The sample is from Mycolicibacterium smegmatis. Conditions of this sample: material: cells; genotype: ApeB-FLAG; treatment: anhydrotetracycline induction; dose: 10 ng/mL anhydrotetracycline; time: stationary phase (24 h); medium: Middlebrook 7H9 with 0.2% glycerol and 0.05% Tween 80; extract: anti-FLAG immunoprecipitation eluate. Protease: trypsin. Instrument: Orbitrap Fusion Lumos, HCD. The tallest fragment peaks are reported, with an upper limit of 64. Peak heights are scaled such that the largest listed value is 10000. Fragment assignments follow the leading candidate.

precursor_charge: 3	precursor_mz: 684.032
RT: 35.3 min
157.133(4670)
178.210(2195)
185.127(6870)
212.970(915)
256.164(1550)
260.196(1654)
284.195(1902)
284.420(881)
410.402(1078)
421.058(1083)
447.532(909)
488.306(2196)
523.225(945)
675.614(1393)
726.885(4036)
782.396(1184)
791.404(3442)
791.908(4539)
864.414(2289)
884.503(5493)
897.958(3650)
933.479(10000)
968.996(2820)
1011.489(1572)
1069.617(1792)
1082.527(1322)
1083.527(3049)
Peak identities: 933.479 (y20 2+), 185.127 (b2), 884.503 (y8), 157.133 (a2), 791.908 (y16 2+ isotope), 726.885 (y15 2+), 897.958 (y19 2+), 791.404 (y16 2+), 968.996 (y21 2+), 488.306 (y4), 1069.617 (y10), 260.196 (y2), 256.164 (b3), 782.396 (y16-H2O 2+)
Shortlist:
1. IAAGGVEGGGPDGKPALDVELK, 0.90
Cleavages seen: 9 of 21
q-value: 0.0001
Source protein: Peptidyl-prolyl cis-trans isomerase (MSMEG_2974, A0QWK5)
Protein positions: 261-282
Taxon: Mycolicibacterium smegmatis
Neutral mass: 2049.074 Da
Stretches of unproven order: G4-V6, G8-D12, G13-K14, P15-D18, V19-E20, L21-K22